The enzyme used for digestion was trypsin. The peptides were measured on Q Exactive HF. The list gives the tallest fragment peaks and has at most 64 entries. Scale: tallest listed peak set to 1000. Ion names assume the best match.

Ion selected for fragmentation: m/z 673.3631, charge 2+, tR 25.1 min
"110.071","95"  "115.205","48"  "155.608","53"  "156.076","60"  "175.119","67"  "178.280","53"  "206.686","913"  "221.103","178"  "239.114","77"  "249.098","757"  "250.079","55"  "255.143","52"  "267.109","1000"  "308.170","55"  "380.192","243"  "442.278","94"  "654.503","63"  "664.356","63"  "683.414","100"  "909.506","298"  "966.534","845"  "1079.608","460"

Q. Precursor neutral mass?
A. First m/z − 1.00728, then × 2: 1344.712 Da.

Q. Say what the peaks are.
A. {"175.119": "y(1)", "442.278": "y(4)", "683.414": "y(6)", "909.506": "y(8)", "966.534": "y(9)", "1079.608": "y(10)", "267.109": "b(2)", "380.192": "b(3)", "249.098": "b(2)-H2O", "239.114": "a(2)", "664.356": "prec-H2O^2", "308.170": "HIG internal", "110.071": "imm H"}

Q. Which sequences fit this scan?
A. EHIGPELQPVAR
Reliability: 99%

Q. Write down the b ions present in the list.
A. b2 and b3.